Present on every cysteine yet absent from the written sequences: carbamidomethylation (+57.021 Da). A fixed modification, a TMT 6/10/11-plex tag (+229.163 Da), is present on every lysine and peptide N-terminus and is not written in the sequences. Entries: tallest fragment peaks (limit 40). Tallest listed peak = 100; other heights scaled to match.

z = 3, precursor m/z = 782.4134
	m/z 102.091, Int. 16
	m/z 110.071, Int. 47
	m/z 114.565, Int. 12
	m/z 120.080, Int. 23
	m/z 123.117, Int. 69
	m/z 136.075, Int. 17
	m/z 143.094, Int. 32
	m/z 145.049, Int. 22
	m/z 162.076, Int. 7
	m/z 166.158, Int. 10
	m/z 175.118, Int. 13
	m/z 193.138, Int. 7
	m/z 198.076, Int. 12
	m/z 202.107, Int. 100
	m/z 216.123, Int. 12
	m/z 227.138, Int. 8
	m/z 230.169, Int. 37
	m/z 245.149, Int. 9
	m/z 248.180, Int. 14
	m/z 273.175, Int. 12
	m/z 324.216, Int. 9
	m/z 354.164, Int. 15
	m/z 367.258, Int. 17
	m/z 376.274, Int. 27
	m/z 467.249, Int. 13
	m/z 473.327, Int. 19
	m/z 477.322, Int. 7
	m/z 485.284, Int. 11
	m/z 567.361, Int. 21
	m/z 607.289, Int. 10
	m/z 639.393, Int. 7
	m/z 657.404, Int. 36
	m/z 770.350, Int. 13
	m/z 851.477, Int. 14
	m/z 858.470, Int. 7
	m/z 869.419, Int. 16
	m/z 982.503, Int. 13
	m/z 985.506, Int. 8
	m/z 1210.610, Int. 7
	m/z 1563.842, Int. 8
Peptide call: DFDYVLVEHFAQEFK
Probability: 0.99
PTMs: only the fixed ones
Chemical formula: C106[13C]8H163N21[15N]2O30
Matched intensity: 30%
Bond coverage: 7 of 14
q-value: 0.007
From protein: Uncharacterized protein (NEMVEDRAFT_v1g233881, A7RFJ9)
Observed mass: 2344.218 Da
Residues the ladder does not order: D1-D3, V7-E8, H9-F10, A11-F14
What each peak is:
	m/z 102.091, Int. 16 ?
	m/z 110.071, Int. 47 H immonium
	m/z 114.565, Int. 12 ?
	m/z 120.080, Int. 23 F immonium
	m/z 123.117, Int. 69 ?
	m/z 136.075, Int. 17 Y immonium
	m/z 143.094, Int. 32 ?
	m/z 145.049, Int. 22 ?
	m/z 162.076, Int. 7 ?
	m/z 166.158, Int. 10 ?
	m/z 175.118, Int. 13 ?
	m/z 193.138, Int. 7 ?
	m/z 198.076, Int. 12 ?
	m/z 202.107, Int. 100 ?
	m/z 216.123, Int. 12 ?
	m/z 227.138, Int. 8 ?
	m/z 230.169, Int. 37 whole tag
	m/z 245.149, Int. 9 ?
	m/z 248.180, Int. 14 ?
	m/z 273.175, Int. 12 ?
	m/z 324.216, Int. 9 ?
	m/z 354.164, Int. 15 ?
	m/z 367.258, Int. 17 ?
	m/z 376.274, Int. 27 y1
	m/z 467.249, Int. 13 ?
	m/z 473.327, Int. 19 ?
	m/z 477.322, Int. 7 ?
	m/z 485.284, Int. 11 ?
	m/z 567.361, Int. 21 ?
	m/z 607.289, Int. 10 b3
	m/z 639.393, Int. 7 ?
	m/z 657.404, Int. 36 ?
	m/z 770.350, Int. 13 b4
	m/z 851.477, Int. 14 y5
	m/z 858.470, Int. 7 ?
	m/z 869.419, Int. 16 b5
	m/z 982.503, Int. 13 b6
	m/z 985.506, Int. 8 ?
	m/z 1210.610, Int. 7 b8
	m/z 1563.842, Int. 8 ?

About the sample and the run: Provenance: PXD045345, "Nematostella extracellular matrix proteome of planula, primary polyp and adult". The origin of the sample is Nematostella vectensis. The proteins had been digested by trypsin. Run on Q Exactive.